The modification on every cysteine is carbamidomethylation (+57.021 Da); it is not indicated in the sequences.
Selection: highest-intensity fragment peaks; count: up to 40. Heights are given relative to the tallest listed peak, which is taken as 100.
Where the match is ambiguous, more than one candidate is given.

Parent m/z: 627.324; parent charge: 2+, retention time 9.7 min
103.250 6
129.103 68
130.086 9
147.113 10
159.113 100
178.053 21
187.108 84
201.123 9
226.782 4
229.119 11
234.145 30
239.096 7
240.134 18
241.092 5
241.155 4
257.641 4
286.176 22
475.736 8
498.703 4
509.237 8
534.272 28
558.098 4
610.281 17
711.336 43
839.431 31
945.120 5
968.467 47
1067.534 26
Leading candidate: SVVEKTTSGMSK, 0.99
Calculated monoisotopic mass: 1252.6333 Da | Share of listed intensity explained: 87% | From protein: Calcium-binding tyrosine phosphorylation-regulated protein (CABYR, O75952) | Location: 346-357 | Species: Homo sapiens | Measured neutral mass: 1252.633 Da | Order not shown by the fragments: S1-V2, S8-M10
Ion assignments: 147.11 is y1; 234.15 is y2; 509.24 is y5; 610.28 is y6; 711.34 is y7; 839.43 is y8; 968.47 is y9; 1067.53 is y10; 534.27 is y10(2+); 187.11 is b2; 286.18 is b3; 129.10 is y1-H2O; 130.09 is y1-NH3; 475.74 is y9-H2O(2+); 159.11 is a2; 201.12 is internal VE-CO; 229.12 is internal VE

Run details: The sample material stems from Homo sapiens. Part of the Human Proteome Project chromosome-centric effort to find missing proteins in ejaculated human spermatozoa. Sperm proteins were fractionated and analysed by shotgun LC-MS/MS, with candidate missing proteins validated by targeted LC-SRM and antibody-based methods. The sample: material: ejaculated spermatozoa. Enzyme used for proteolysis: trypsin. Fragmentation: HCD.